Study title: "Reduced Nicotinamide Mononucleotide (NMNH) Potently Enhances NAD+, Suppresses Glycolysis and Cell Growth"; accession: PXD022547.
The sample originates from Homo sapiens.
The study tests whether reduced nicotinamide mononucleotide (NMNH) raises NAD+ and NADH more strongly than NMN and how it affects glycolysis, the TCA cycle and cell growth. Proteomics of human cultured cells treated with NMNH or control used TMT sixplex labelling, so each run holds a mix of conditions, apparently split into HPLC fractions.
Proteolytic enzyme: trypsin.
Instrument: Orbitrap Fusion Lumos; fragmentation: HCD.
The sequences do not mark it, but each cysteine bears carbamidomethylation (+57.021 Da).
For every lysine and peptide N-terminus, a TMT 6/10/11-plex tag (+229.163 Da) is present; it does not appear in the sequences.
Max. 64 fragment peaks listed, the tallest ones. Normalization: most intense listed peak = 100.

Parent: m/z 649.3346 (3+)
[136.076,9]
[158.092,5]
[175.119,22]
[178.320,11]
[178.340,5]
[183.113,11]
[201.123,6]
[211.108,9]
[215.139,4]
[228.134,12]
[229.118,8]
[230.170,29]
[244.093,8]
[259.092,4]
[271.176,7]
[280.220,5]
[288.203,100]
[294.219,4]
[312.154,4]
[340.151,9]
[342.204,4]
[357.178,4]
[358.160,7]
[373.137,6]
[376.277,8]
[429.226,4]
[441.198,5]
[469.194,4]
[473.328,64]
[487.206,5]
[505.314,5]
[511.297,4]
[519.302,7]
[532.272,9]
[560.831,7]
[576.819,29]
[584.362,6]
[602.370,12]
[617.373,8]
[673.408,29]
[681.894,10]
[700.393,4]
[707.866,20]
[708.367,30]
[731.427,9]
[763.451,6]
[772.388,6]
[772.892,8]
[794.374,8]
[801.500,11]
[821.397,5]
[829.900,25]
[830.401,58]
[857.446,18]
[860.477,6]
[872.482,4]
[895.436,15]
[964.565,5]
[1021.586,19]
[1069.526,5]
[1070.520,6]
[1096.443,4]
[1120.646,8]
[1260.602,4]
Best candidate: KYTGEDFDEDLR, near certain
Molecular formula: C80[13C]8H134N18[15N]2O29
Calculated mass: 1944.9835 Da
Share of listed intensity explained: 42%
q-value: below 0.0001
Organism: Homo sapiens
Observed mass: 1944.982 Da
Assignments:
[136.076,9] = imm. Y
[158.092,5] = y1-NH3
[175.119,22] = y1
[178.320,11] = ?
[178.340,5] = ?
[183.113,11] = ?
[201.123,6] = ?
[211.108,9] = ?
[215.139,4] = ?
[228.134,12] = ?
[229.118,8] = ?
[230.170,29] = intact tag
[244.093,8] = ?
[259.092,4] = ?
[271.176,7] = y2-NH3
[280.220,5] = ?
[288.203,100] = y2
[294.219,4] = b1²⁺
[312.154,4] = ?
[340.151,9] = int(EDL-H2O)
[342.204,4] = ?
[357.178,4] = ?
[358.160,7] = int(EDL)
[373.137,6] = ?
[376.277,8] = ?
[429.226,4] = ?
[441.198,5] = ?
[469.194,4] = ?
[473.328,64] = ?
[487.206,5] = ?
[505.314,5] = ?
[511.297,4] = ?
[519.302,7] = b5²⁺
[532.272,9] = y4
[560.831,7] = ?
[576.819,29] = b6²⁺
[584.362,6] = ?
[602.370,12] = ?
[617.373,8] = ?
[673.408,29] = ?
[681.894,10] = ?
[700.393,4] = ?
[707.866,20] = b8²⁺
[708.367,30] = b8²⁺ 13C
[731.427,9] = ?
[763.451,6] = ?
[772.388,6] = b9²⁺
[772.892,8] = b9²⁺ 13C
[794.374,8] = y6
[801.500,11] = ?
[821.397,5] = ?
[829.900,25] = b10²⁺
[830.401,58] = ?
[857.446,18] = ?
[860.477,6] = ?
[872.482,4] = ?
[895.436,15] = ?
[964.565,5] = ?
[1021.586,19] = ?
[1069.526,5] = ?
[1070.520,6] = ?
[1096.443,4] = ?
[1120.646,8] = ?
[1260.602,4] = ?